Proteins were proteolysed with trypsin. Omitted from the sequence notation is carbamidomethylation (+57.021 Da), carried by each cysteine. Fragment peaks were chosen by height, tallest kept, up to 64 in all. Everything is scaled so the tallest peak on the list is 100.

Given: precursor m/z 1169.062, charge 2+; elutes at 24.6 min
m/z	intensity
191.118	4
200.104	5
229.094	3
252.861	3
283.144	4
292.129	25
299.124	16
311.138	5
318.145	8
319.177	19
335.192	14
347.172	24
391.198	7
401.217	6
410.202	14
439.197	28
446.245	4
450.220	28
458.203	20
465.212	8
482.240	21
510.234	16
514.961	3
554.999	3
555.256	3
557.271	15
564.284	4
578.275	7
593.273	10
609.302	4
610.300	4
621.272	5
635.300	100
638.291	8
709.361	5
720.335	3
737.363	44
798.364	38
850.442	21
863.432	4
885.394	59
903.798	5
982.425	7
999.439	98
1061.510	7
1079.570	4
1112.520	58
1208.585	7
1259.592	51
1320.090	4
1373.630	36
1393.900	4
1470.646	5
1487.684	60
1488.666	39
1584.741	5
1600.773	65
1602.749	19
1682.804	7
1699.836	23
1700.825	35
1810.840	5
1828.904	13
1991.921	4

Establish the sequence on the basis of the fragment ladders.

Precursor m/z 1169.062 at 2+ works out to 2336.109 Da neutral mass.

The y-ion series, read from the C-terminus, with a start of 19.018 (water plus a proton):
y? 335.192: +316.174 = an open gap
y? 450.220: +115.028 = D
y? 578.275: +128.055 = Q
y? 635.300: +57.025 = G
y? 798.364: +163.064 = Y
y? 885.394: +87.030 = S
y? 999.439: +114.045 = N
y? 1112.520: +113.081 = L/I
y? 1259.592: +147.072 = F
y? 1373.630: +114.038 = N
y? 1487.684: +114.054 = N
y? 1600.773: +113.089 = L/I
y? 1699.836: +99.063 = V
The last y ion falls 637.28 short of MH+, which corresponds to an open gap

The b series is read from the N-terminus and starts from a proton (1.007):
b? 200.104: +199.097 = a gap that could be A + Q
b? 347.172: +147.068 = F
b? 510.234: +163.062 = Y
b? 638.291: +128.057 = Q
b? 737.363: +99.072 = V
b? 850.442: +113.079 = L/I

From these steps alone: [gap 199.097]FYQVLNNFLNSYGQD[gap 316.174]. Any L could be I.

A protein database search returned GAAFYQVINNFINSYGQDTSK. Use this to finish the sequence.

Gap 199.097 -> GAA (199.096)
Gap 316.174 -> TSK (316.175)
Calculated mass 2336.107 Da; observed 2336.109 Da.

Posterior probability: 99%
Assigned peaks:
200.104 → b3
229.094 → int. NN
283.144 → int. FY-CO
292.129 → int. YQ
311.138 → int. FY
319.177 → a4
335.192 → y3
347.172 → b4
391.198 → int. YQV
439.197 → int. FYQ
450.220 → y4
482.240 → a5
510.234 → b5
578.275 → y5
610.300 → a6
621.272 → b6-NH3
635.300 → y6
638.291 → b6
720.335 → b7-NH3
737.363 → b7
798.364 → y7
850.442 → b8
885.394 → y8
982.425 → y9-NH3
999.439 → y9
1061.510 → b10-NH3
1112.520 → y10
1208.585 → b11-NH3
1259.592 → y11
1373.630 → y12
1470.646 → y13-NH3
1487.684 → y13
1600.773 → y14
1682.804 → y15-NH3
1699.836 → y15
1810.840 → y16-NH3